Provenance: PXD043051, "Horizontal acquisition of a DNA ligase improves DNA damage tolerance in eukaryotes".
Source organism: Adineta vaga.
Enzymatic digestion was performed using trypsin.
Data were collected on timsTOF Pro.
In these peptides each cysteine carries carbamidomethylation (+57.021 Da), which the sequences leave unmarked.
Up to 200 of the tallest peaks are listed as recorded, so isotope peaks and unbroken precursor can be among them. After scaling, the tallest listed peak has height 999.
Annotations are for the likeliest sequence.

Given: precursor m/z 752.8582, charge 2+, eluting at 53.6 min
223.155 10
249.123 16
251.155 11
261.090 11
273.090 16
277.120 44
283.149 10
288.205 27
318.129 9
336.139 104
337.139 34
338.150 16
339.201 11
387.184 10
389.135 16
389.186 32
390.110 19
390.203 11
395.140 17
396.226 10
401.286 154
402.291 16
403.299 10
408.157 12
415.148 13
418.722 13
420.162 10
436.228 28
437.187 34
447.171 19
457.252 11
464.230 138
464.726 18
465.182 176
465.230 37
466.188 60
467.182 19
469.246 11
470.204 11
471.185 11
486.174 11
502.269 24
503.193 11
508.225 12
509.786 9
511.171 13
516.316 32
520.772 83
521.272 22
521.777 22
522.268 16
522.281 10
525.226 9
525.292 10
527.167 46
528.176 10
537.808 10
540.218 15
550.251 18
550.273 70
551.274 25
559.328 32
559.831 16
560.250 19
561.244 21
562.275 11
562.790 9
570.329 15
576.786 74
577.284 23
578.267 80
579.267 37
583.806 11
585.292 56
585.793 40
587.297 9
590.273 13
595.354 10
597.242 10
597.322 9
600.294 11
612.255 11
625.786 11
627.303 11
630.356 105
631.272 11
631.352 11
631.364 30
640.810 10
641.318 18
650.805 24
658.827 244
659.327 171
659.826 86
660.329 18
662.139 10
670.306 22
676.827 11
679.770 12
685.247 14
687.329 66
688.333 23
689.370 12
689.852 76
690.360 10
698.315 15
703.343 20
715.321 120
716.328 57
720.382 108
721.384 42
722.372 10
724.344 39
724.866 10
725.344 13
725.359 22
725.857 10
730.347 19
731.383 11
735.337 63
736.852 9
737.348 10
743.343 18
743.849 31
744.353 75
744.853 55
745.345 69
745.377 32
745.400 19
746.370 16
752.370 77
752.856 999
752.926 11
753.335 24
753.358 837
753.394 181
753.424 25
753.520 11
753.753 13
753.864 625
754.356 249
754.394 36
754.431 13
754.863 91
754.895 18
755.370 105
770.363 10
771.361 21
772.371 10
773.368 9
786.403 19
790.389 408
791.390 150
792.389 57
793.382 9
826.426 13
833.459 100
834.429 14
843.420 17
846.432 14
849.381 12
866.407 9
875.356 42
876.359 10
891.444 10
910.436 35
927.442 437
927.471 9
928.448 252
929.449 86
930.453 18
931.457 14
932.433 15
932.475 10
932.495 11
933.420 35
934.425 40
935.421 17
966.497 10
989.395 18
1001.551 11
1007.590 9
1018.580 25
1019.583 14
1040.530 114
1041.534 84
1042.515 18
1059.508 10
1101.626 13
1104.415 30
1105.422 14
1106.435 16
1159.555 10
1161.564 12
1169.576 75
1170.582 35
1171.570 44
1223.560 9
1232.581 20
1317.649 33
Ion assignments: 249.12 int. FE-CO | 277.12 int. FE | 288.21 y2 | 318.13 b3-H2O | 336.14 b3 | 337.14 b3 isotope | 387.18 y6-NH3^2+ | 390.11 int. CND | 390.20 int. FEI | 401.29 y3 | 402.29 y3 isotope | 408.16 int. MFE | 437.19 a4 | 447.17 b4-H2O | 464.23 y7^2+ | 465.18 b4 | 466.19 b4 isotope | 503.19 int. CNDL | 516.32 y4 | 520.77 y8^2+ | 521.27 y8^2+ isotope | 521.78 y8^2+ 2nd isotope | 522.28 y8^2+ 3rd isotope | 525.23 int. IHCN | 527.17 int. HCND | 550.27 a5 | 551.27 a5 isotope | 560.25 b5-H2O | 576.79 y9-NH3^2+ | 577.28 y9-NH3^2+ isotope | 578.27 b5 | 579.27 b5 isotope | 585.29 y9^2+ | 585.79 y9^2+ isotope | 630.36 y5 | 631.36 y5 isotope | 658.83 y10^2+ | 659.33 y10^2+ isotope | 659.83 y10^2+ 2nd isotope | 660.33 y10^2+ 3rd isotope | 687.33 a6 | 688.33 a6 isotope | 715.32 b6 | 716.33 b6 isotope | 724.34 y11^2+ | 743.85 prec-H2O^2+ | 744.35 prec-NH3^2+ | 744.85 prec-NH3^2+ isotope | 752.86 prec^2+ | 753.36 prec^2+ isotope | 790.39 y6 | 791.39 y6 isotope | 792.39 y6 2nd isotope | 875.36 b7 | 876.36 b7 isotope | 910.44 y7-NH3 | 927.44 y7 | 928.45 y7 isotope | 929.45 y7 2nd isotope | 930.45 y7 3rd isotope | 989.40 b8 | 1040.53 y8 | 1041.53 y8 isotope | 1104.42 b9 | 1105.42 b9 isotope | 1106.44 b9 2nd isotope | 1169.58 y9 | 1170.58 y9 isotope
Leading candidate: GMFEIHCNDLIR
ID confidence: 0.99
PTMs: only the fixed ones; Precursor mass error: +3.7 ppm; Explained intensity: 64%; Bond coverage: 10 of 11; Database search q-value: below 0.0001; Neutral mass: 1503.702 Da